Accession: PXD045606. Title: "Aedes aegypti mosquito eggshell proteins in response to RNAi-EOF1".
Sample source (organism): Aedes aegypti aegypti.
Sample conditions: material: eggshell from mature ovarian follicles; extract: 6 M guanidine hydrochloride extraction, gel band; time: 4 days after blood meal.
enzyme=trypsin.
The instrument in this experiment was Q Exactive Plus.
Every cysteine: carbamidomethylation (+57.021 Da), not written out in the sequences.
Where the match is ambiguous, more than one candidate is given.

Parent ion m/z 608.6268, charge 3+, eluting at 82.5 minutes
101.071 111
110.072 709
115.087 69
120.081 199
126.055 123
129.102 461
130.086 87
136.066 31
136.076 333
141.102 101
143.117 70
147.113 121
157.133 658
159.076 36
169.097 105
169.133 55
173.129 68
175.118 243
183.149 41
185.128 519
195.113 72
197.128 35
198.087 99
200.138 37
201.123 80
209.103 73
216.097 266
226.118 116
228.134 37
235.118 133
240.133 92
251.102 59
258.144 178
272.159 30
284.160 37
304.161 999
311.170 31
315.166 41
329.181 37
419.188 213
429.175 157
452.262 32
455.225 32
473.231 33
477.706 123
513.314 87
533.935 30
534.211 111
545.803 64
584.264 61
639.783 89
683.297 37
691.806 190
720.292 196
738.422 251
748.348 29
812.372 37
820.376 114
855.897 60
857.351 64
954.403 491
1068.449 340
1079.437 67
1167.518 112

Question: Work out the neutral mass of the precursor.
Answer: (m/z − 1.00728) × 3 = 1822.859 Da.

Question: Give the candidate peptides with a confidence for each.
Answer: LASGLSQVNPHWDDER
Reliability: firm

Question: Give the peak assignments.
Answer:
175.118: y1+
304.161: y2+
419.188: y3+
534.211: y4+
720.292: y5+
857.351: y6+
429.175: y6++
954.403: y7+
477.706: y7++
1068.449: y8+
1167.518: y9+
584.264: y9++
691.806: y11++
748.348: y12++
820.376: y14++
855.897: y15++
185.128: b2+
272.159: b3+
329.181: b4+
639.783: y10-NH3++
683.297: y11-NH3++
311.170: b4-H2O+
157.133: a2+
159.076: internal AS
173.129: internal LS-CO
198.087: internal SQ-H2O
200.138: internal QV-CO
201.123: internal LS
216.097: internal SQ
228.134: internal QV
235.118: internal PH
240.133: internal SGL-H2O
258.144: internal SGL
315.166: internal SQV
101.071: imm(Q)
110.072: imm(H)

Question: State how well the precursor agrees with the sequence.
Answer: Since the calculated m/z is 608.6272, the error works out to -0.7 ppm.